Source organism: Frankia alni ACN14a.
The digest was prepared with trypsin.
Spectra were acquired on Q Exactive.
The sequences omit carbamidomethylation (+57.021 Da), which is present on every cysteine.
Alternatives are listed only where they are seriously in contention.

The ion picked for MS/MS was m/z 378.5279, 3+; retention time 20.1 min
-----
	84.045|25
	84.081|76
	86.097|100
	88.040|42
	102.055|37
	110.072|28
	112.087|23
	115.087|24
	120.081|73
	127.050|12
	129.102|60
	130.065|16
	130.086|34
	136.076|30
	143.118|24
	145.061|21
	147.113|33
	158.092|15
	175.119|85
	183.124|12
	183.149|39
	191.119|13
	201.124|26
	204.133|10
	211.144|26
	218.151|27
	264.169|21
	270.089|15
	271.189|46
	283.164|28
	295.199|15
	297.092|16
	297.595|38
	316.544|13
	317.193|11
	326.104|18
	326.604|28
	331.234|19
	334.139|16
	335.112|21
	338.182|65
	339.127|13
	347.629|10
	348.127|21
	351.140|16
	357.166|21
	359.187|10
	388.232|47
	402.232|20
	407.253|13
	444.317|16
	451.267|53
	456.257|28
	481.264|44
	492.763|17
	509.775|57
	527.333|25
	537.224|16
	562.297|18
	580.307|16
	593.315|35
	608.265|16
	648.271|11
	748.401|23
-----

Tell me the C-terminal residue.
Arginine (R)

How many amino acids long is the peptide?
The peptide is 10 residues long.

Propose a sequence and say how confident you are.
DGGRPAELYR
Reliability: 99%
Alternative assignments: -

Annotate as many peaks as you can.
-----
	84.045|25 [E-H2O immonium]
	84.081|76 [n/a]
	86.097|100 [L/I immonium]
	88.040|42 [a1]
	102.055|37 [E immonium]
	110.072|28 [n/a]
	112.087|23 [R-NH3 immonium]
	115.087|24 [n/a]
	120.081|73 [n/a]
	127.050|12 [n/a]
	129.102|60 [n/a]
	130.065|16 [n/a]
	130.086|34 [n/a]
	136.076|30 [Y immonium]
	143.118|24 [n/a]
	145.061|21 [a2]
	147.113|33 [n/a]
	158.092|15 [y1-NH3]
	175.119|85 [y1]
	183.124|12 [n/a]
	183.149|39 [n/a]
	191.119|13 [n/a]
	201.124|26 [n/a]
	204.133|10 [n/a]
	211.144|26 [n/a]
	218.151|27 [n/a]
	264.169|21 [n/a]
	270.089|15 [n/a]
	271.189|46 [n/a]
	283.164|28 [n/a]
	295.199|15 [n/a]
	297.092|16 [n/a]
	297.595|38 [n/a]
	316.544|13 [n/a]
	317.193|11 [n/a]
	326.104|18 [n/a]
	326.604|28 [n/a]
	331.234|19 [n/a]
	334.139|16 [n/a]
	335.112|21 [n/a]
	338.182|65 [y2]
	339.127|13 [n/a]
	347.629|10 [n/a]
	348.127|21 [n/a]
	351.140|16 [n/a]
	357.166|21 [n/a]
	359.187|10 [n/a]
	388.232|47 [n/a]
	402.232|20 [n/a]
	407.253|13 [n/a]
	444.317|16 [n/a]
	451.267|53 [y3]
	456.257|28 [n/a]
	481.264|44 [y8++]
	492.763|17 [n/a]
	509.775|57 [y9++]
	527.333|25 [n/a]
	537.224|16 [n/a]
	562.297|18 [y4-H2O]
	580.307|16 [y4]
	593.315|35 [n/a]
	608.265|16 [n/a]
	648.271|11 [n/a]
	748.401|23 [y6]
-----

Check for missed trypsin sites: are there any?
No site was missed.

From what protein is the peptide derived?
DNA hydrolase (FRAAL0511, Q0RTB5), residues 255 to 264.

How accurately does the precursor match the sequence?
The calculated m/z is 378.5281, so the error is -0.6 ppm.